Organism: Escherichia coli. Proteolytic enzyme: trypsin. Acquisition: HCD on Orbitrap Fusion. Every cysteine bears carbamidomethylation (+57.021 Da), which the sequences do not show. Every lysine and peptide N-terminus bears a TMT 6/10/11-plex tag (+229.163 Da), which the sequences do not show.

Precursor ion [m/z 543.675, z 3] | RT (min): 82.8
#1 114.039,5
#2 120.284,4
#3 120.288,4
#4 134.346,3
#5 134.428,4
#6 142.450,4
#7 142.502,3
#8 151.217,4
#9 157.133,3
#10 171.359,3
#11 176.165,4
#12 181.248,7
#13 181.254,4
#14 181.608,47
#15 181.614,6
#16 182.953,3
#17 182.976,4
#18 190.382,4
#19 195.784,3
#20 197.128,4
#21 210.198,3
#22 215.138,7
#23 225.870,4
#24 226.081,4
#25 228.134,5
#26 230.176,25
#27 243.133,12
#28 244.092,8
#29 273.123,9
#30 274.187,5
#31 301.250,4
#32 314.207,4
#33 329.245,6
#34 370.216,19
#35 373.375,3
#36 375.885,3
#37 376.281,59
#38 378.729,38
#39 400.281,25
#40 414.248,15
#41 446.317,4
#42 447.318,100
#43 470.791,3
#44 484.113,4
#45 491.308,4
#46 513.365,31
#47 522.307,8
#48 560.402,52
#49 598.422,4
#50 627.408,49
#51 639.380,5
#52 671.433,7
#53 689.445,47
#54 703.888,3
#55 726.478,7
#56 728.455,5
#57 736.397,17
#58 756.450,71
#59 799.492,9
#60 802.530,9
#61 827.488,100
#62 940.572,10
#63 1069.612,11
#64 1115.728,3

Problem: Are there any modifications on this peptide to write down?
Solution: None to report.

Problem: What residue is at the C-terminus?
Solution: Lysine, symbol K.

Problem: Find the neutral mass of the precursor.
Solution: Multiplying (m/z − 1.00728) by 3 gives a neutral mass of 1628.003 Da.

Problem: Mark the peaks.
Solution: 376.281: y1, 447.318: y2, 560.402: y3, 689.445: y4, 802.530: y5, 329.245: b1, 400.281: b2, 513.365: b3, 627.408: b4, 756.450: b5, 827.488: b6, 940.572: b7, 1069.612: b8, 671.433: y4-H2O, 301.250: a1, 728.455: a5, 799.492: a6

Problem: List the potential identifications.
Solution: VAINEAIELAK
Assignment confidence: 0.99

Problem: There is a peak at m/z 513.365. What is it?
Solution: For m/z 513.365, the assignment is b3: the first 3 residues (VAI), charge 1+.

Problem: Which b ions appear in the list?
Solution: b1, b2, b3, b4, b5, b6, b7 and b8.